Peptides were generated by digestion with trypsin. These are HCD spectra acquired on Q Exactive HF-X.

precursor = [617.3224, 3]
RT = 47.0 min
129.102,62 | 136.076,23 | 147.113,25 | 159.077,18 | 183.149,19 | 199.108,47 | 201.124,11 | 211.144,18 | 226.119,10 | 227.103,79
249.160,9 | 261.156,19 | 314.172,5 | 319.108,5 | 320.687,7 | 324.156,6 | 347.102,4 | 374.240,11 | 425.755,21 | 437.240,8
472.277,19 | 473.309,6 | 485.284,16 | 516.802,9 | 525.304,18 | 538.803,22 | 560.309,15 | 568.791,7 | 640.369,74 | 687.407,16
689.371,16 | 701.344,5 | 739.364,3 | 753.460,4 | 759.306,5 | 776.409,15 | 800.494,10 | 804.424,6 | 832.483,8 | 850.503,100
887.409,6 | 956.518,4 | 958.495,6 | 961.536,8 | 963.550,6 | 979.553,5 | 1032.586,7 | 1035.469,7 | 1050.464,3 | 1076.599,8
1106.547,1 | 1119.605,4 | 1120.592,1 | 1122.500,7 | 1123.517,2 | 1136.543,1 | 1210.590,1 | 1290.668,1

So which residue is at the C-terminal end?
The residue is lysine (K).

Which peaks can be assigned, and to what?
129.10 y1-18 | 147.11 y1 | 136.08 immonium Y | 261.16 y2 | 159.08 a2 | 687.41 y6 | 374.24 y3 | 800.49 y7 | 473.31 y4 | 963.55 y8 | 887.41 b8 | 759.31 b7 | 1050.46 b9

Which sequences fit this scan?
GEGKEEEKYIDVVINK
Confidence in the match: near certain
Apparently also in the isolation window: SAPEPLPAPEVK (2+, m/z 617.84): 472.28 y4 | 640.37 y6 | 850.50 y8 | 979.55 y9 | 1076.60 y10